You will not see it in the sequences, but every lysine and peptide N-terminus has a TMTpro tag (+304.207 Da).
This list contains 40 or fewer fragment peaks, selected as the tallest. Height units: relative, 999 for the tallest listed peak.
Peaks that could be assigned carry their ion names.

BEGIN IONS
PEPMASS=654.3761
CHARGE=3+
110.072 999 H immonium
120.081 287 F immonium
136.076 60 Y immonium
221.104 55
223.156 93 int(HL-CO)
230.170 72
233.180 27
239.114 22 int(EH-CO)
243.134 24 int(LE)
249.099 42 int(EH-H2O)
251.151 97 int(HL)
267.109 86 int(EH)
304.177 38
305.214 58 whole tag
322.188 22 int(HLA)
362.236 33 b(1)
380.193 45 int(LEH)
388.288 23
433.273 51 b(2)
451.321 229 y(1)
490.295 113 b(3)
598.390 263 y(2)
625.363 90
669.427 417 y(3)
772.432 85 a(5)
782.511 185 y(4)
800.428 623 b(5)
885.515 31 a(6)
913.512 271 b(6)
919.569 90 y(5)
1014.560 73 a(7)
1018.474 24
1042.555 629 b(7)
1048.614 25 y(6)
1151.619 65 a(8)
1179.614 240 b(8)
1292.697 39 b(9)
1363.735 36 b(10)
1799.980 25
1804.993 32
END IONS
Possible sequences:
#1 GAGYFLEHLAFK | 0.99
PTMs: only the fixed ones | Elemental formula: C82[13C]14H143N17[15N]4O22 | Monoisotopic mass: 1960.1068 Da | Precursor error: -0.1 ppm | Backbone bonds with an ion: 10 of 11 | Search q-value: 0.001 | Taxon: Homo sapiens | Observed mass: 1960.106 Da | Termini: one end was not made by the enzyme | Residues whose order the peaks leave open: Y4-F5

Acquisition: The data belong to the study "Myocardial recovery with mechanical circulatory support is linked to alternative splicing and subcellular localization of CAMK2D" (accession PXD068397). Organism of origin: Homo sapiens. The proteins were cleaved with trypsin. MS instrument: Q Exactive HF-X. Fragments with a clear isotope pattern were recalculated as singly charged ions.